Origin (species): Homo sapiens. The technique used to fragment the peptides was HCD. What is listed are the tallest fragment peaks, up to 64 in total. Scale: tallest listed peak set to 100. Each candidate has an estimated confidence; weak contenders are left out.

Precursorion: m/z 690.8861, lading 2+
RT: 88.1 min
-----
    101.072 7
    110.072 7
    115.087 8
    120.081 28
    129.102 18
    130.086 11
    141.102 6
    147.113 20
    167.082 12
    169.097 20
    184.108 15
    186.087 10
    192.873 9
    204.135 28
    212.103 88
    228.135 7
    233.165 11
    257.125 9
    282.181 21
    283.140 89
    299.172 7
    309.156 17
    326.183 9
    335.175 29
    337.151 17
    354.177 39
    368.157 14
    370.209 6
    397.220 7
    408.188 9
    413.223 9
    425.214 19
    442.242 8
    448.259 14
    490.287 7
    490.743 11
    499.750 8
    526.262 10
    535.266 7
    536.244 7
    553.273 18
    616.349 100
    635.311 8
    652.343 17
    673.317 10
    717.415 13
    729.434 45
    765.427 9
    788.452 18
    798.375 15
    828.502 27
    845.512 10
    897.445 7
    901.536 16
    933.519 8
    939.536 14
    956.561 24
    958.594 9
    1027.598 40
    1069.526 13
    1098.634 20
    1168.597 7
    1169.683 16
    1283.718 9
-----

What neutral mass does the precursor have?
From (m/z − 1.00728) × 2 we get 1379.758 Da.

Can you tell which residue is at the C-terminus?
Residue: lysine (K).

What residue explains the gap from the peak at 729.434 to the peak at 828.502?
Observed difference: 99.068. Matching residue: valine (V). Residue mass: 99.068.

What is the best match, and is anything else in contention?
{"PNAAAQVLPALMGK": "near certain"}

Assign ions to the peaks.
immonium Q	101.072
y1-H2O	129.102
y1-NH3	130.086
int PA-CO	141.102
y1	147.113
int PA	169.097
a2	184.108
int NA	186.087
y2	204.135
b2	212.103
int QV	228.135
int NAA	257.125
int LPA	282.181
b3	283.140
int AQV	299.172
a4	326.183
y3	335.175
b4-NH3	337.151
b4	354.177
int AAQV	370.209
a5	397.220
b5-NH3	408.188
int PALM	413.223
b5	425.214
y4	448.259
b6-H2O	535.266
b6-NH3	536.244
b6	553.273
y6	616.349
b7-NH3	635.311
b7	652.343
y7	729.434
b8	765.427
y8	828.502
b10	933.519
y9-NH3	939.536
y9	956.561
y10	1027.598
y11	1098.634
y13	1283.718

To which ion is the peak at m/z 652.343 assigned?
m/z 652.343 corresponds to b7, i.e. the first 7 residues (PNAAAQV), charge 1+.